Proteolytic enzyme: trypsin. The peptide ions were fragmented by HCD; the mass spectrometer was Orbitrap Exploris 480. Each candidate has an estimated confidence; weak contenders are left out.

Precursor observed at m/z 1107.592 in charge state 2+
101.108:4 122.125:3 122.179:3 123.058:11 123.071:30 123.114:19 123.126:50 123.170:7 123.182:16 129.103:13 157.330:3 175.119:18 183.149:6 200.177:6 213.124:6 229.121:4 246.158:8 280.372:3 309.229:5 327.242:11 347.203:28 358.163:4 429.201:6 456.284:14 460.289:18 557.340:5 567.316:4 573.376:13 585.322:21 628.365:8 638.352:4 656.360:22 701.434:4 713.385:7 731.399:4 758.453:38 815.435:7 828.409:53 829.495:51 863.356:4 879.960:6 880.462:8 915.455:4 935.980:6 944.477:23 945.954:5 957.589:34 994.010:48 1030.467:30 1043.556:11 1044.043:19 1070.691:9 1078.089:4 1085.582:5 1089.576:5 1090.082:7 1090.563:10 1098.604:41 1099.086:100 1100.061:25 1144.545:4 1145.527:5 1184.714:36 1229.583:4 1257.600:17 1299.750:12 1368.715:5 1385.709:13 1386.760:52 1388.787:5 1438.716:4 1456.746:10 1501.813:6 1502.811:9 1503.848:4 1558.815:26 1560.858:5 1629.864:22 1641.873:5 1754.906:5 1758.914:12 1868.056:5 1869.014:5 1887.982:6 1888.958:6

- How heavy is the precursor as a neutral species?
  M = (m/z − 1.00728) × 2 = 2213.169 Da.

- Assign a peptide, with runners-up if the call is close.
  KVVEEAGDSDNLKAGQIITAR (0.99)

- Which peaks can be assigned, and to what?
  175.119 is y1 | 246.158 is y2 | 347.203 is y3 | 460.289 is y4 | 573.376 is y5 | 701.434 is y6 | 758.453 is y7 | 829.495 is y8 | 957.589 is y9 | 1184.714 is y11 | 1299.750 is y12 | 1386.760 is y13 | 1501.813 is y14 | 1558.815 is y15 | 1629.864 is y16 | 815.435 is y16^2 | 1758.914 is y17 | 879.960 is y17^2 | 944.477 is y18^2 | 994.010 is y19^2 | 1043.556 is y20^2 | 327.242 is b3 | 456.284 is b4 | 585.322 is b5 | 656.360 is b6 | 713.385 is b7 | 828.409 is b8 | 915.455 is b9 | 1030.467 is b10 | 1257.600 is b12 | 1385.709 is b13 | 1456.746 is b14 | 1754.906 is b17 | 309.229 is b3-18 | 567.316 is b5-18 | 638.352 is b6-18 | 1438.716 is b14-18 | 101.108 is a1 | 200.177 is a2 | 628.365 is a6 | 1098.604 is p-18^2 | 1099.086 is p-17^2 | 229.121 is internal-VE | 358.163 is internal-VEE | 429.201 is internal-VEEA | 880.462 is y17^2 M+1 | 1502.811 is y14 M+1

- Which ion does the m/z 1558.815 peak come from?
  That's y15 at m/z 1558.815, in other words the last 15 residues (GDSDNLKAGQIITAR), charge 1+.

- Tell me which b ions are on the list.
  b3, b4, b5, b6, b7, b8, b9, b10, b12, b13, b14 and b17.

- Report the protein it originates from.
  DNA-directed RNA polymerase subunit beta' (rpoC, F0RA29, Cellulophaga lytica), residues 1298 to 1318.

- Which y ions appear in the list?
  y1, y2, y3, y4, y5, y6, y7, y8, y9, y11, y12, y13, y14, y15, y16, y17, y18, y19 and y20.